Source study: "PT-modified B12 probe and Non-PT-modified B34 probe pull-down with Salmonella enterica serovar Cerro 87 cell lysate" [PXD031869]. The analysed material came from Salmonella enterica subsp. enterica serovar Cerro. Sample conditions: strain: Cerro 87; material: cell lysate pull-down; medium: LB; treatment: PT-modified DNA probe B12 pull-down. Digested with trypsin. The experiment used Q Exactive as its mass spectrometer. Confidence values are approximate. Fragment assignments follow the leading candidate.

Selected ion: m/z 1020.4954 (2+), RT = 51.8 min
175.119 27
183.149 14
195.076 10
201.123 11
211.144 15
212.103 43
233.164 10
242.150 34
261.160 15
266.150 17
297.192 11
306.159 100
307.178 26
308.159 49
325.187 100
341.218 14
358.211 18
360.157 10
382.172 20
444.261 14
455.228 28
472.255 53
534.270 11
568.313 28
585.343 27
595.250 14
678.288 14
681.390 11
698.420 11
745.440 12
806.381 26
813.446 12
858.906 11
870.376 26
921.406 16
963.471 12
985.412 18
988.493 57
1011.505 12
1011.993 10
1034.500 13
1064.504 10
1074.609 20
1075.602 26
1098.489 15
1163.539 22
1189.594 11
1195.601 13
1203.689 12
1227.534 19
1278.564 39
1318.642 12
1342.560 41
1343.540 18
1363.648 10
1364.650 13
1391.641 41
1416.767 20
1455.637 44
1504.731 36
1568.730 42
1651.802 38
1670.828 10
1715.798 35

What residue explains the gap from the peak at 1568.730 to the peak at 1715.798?
A difference of 147.068 is observed; it matches phenylalanine (F), residue mass 147.068.

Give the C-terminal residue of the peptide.
Arginine, i.e. R.

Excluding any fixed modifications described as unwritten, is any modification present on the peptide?
Affirmative: oxidation on M12.

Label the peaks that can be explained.
y1 175.119, int PL-CO 183.149, b2-NH3 195.076, int PL 211.144, b2 212.103, int LF-CO 233.164, int LF 261.160, a3 297.192, y2 306.159, b3-H2O 307.178, b3-NH3 308.159, b3 325.187, int PLF 358.211, a4 444.261, b4-NH3 455.228, b4 472.255, b5-NH3 568.313, b5 585.343, y5 595.250, y6-CH4SO 678.288, b6 698.420, y7-CH4SO 806.381, b7 813.446, b15-H2O^2 858.906, y7 870.376, y8-CH4SO 921.406, y16^2 963.471, y8 985.412, parent-CH4SO^2 988.493, y9-CH4SO 1034.500, y9 1098.489, y10-CH4SO 1163.539, y10 1227.534, y11-CH4SO 1278.564, y11 1342.560, y12-CH4SO 1391.641, y12 1455.637, y13-CH4SO 1504.731, y13 1568.730, y14-CH4SO 1651.802, b15-CH4SO 1670.828, y14 1715.798

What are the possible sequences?
1) NPLFLLDEIDKM[+15.9949]SSDMR (confident, 99%)